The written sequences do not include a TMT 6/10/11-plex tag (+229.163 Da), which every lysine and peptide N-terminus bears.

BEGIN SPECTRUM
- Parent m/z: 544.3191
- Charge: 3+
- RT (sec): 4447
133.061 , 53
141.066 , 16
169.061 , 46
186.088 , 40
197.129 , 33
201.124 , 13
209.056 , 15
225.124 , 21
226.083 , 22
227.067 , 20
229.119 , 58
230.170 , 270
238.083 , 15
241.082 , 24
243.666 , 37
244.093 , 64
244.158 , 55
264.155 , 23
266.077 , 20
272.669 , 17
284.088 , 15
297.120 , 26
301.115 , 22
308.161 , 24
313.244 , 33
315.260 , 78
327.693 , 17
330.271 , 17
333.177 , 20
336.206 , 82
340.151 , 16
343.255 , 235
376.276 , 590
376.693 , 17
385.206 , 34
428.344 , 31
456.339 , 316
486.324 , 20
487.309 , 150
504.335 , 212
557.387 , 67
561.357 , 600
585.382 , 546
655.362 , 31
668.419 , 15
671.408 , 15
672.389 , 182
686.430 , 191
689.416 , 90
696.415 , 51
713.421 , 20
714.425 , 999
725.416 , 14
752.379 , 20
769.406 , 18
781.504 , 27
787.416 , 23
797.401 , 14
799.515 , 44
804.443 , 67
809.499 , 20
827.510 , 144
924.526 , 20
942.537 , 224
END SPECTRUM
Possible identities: {"LLEELDQGQK": "99%"}
Modified residues: only the fixed ones
Formula: C66[13C]8H125N15[15N]2O23
Monoisotopic mass: 1629.9343 Da
Precursor mass error: +0.7 ppm
Share of listed intensity explained: 87%
Bond coverage: 9 of 9
Protein match: GEO06356p1 (Uev1A, Q9VRL1)
Taxon: Drosophila melanogaster
Order taken from the database: none
Fragment ions: b4 at 714.43, y3 at 561.36, y1 at 376.28, b3 at 585.38, b2 at 456.34, tag ion at 230.17, b1 at 343.26, b6 at 942.54, y2 at 504.34, a4 at 686.43, y4-NH3 at 672.39, y2-NH3 at 487.31, b5 at 827.51, y4 at 689.42, a1 at 315.26, y5 at 804.44, a3 at 557.39, int DQ at 244.09, int LD at 229.12, y2-NH3 2+ at 244.16, b4-H2O at 696.42, a5 at 799.52, int QG at 186.09, a2 at 428.34, y5-NH3 at 787.42, int DQG at 301.12, y2-H2O at 486.32, b5-H2O at 809.50, b6-H2O at 924.53, y3-NH3 2+ at 272.67, y4-H2O at 671.41, int LD-CO at 201.12

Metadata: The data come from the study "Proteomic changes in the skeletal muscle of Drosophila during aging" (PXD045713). Source species: Drosophila melanogaster. The proteins had been digested by trypsin. Which instrument and fragmentation? Orbitrap Fusion and HCD.